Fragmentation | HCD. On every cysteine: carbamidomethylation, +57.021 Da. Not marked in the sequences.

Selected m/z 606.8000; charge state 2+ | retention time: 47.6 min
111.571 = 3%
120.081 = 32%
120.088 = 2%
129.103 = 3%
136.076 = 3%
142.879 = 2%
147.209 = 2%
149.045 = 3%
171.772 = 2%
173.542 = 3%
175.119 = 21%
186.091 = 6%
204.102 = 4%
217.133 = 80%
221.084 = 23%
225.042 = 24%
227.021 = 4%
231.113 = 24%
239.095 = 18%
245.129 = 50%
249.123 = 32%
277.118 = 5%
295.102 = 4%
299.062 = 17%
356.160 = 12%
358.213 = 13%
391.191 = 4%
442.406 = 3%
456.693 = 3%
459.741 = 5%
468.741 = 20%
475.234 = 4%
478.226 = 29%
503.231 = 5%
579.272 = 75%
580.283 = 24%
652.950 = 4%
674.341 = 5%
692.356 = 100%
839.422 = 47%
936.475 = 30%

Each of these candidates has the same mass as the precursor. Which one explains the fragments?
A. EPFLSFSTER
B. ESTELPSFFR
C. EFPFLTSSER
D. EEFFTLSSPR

C, sequence EFPFLTSSER.

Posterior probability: 99%
Assignments: 692.356 is y(6)+ | 217.133 is internal FP-CO | 579.272 is y(5)+ | 245.129 is internal FP | 839.422 is y(7)+ | 249.123 is a(2)+ | 120.081 is F immonium | 936.475 is y(8)+ | 478.226 is y(4)+ | 175.119 is y(1)+ | 468.741 is y(8)++ | 358.213 is internal PFL | 356.160 is b(3)-H2O+ | 277.118 is b(2)+ | 503.231 is b(4)-H2O+ | 459.741 is y(8)-H2O++ | 674.341 is y(6)-H2O+ | 391.191 is y(3)+